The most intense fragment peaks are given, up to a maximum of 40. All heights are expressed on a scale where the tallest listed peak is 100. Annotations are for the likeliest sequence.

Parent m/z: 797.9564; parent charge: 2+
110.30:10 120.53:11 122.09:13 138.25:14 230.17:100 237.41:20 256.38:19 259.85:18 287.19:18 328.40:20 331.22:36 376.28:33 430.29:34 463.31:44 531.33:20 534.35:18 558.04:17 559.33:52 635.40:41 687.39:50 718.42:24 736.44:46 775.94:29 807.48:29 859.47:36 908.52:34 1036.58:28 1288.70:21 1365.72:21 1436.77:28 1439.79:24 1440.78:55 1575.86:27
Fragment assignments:
230.17: whole tag
559.33: b3
687.39: b4
736.44: y5
463.31: y2
635.40: y4
331.22: b1
859.47: b6
908.52: y7
430.29: b2
376.28: y1
807.48: y6
1036.58: y8
718.42: y5-18
531.33: a3
534.35: y3
Top candidate: [+229.1629]-TVEQTATTASK[+229.1629], probability 99%
Mods: a TMT 6/10/11-plex tag on the N-terminus and a TMT 6/10/11-plex tag on K11
Error: +0.2 ppm
Intensity explained: 63%
Bond coverage: 10 of 10
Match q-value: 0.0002
Stretches of unproven order: none

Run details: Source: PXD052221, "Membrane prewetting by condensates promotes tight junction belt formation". Source species: Canis lupus familiaris. APEX2 biotin-phenol labelling, SP3 digestion with trypsin, TMT10plex labelling, high-pH fractionation into 6 fractions, nanoLC on Orbitrap Fusion Lumos, data-dependent acquisition. Protease: trypsin. Spectra were acquired on Orbitrap Fusion Lumos.